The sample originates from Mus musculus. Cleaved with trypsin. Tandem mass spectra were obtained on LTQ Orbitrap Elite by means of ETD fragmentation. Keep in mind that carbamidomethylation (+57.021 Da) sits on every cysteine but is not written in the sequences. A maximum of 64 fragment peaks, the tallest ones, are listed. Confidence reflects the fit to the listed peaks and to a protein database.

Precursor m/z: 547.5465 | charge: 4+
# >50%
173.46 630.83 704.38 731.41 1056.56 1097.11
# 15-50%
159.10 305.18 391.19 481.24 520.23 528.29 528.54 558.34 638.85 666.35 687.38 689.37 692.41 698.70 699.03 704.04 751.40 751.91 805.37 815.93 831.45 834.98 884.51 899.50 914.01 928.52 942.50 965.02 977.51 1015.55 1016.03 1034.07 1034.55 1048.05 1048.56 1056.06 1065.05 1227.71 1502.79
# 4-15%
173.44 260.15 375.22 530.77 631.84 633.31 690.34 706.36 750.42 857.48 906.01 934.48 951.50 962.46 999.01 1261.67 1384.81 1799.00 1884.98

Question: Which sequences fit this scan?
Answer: ISSRPEGIASIVRDGLEMTR [99%]

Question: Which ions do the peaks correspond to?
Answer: 706.36 = y6; 159.10 = z1; 260.15 = z2; 391.19 = z3; 520.23 = z4; 633.31 = z5; 690.34 = z6; 805.37 = z7; 481.24 = z8(2+); 530.77 = z9(2+); 630.83 = z11(2+); 666.35 = z12(2+); 751.40 = z14(2+); 815.93 = z15(2+); 942.50 = z17(2+); 305.18 = c3; 558.34 = c5; 687.38 = c6; 857.48 = c8; 928.52 = c9; 1015.55 = c10; 1227.71 = c12; 692.41 = c13(2+); 834.98 = c16(2+); 899.50 = c17(2+); 965.02 = c18(2+); 1261.67 = z11+H; 1502.79 = z14+H

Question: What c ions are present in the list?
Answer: c3, c5, c6, c8, c9, c10, c12, c13, c16, c17 and c18.

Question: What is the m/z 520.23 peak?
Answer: Identity of m/z 520.23: z4 - the last 4 residues (EMTR), charge 1+.

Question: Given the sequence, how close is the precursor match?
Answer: Error in ppm: +4.2 (calculated m/z 547.5442).